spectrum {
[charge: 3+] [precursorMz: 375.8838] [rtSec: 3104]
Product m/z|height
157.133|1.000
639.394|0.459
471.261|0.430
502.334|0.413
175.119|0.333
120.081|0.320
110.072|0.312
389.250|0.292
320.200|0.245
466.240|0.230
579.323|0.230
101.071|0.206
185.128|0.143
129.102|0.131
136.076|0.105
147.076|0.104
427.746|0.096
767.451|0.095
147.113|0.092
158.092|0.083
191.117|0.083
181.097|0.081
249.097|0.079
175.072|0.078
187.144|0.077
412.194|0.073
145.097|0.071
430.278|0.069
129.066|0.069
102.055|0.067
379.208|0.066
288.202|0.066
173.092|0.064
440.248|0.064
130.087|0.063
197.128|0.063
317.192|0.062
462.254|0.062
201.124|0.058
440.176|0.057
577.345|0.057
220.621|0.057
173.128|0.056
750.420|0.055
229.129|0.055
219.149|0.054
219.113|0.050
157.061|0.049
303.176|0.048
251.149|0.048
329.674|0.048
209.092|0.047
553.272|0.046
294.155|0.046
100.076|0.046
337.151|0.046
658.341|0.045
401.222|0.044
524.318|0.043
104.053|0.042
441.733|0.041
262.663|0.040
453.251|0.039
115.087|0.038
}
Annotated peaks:
mz,ion
101.07,imm Q
110.07,imm H
147.08,int(SS-28)
157.06,int(SS-18)
157.13,a2
158.09,y1-17
173.13,int(IS-28)
175.07,int(SS)
175.12,y1
185.13,b2
201.12,int(IS)
251.15,int(HL)
288.20,y2
320.20,y5^2
379.21,int(QHL)
389.25,y3
427.75,y7^2
462.25,y8-18^2
466.24,int(SQHL)
471.26,y8^2
502.33,y4
639.39,y5
750.42,y6-17
767.45,y6
Best hit: AISSQHLTLR
Conf.: near certain, 99%
Elemental formula: C48H84N16O15
Calculated mass: 1124.6302 Da
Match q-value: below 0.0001
Source protein: Protein 4.2 (Epb42, P49222)
Position in protein: 25-34
Species: Mus musculus
Measured neutral mass: 1124.630 Da
Residues the ladder does not order: A1-I2

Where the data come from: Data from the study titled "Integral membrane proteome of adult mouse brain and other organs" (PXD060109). The sample under study is from Mus musculus. Sample conditions: genotype: wild type; material: spleen; extract: integral membrane fraction (carbonate-extracted); time: adult. The protease here was trypsin.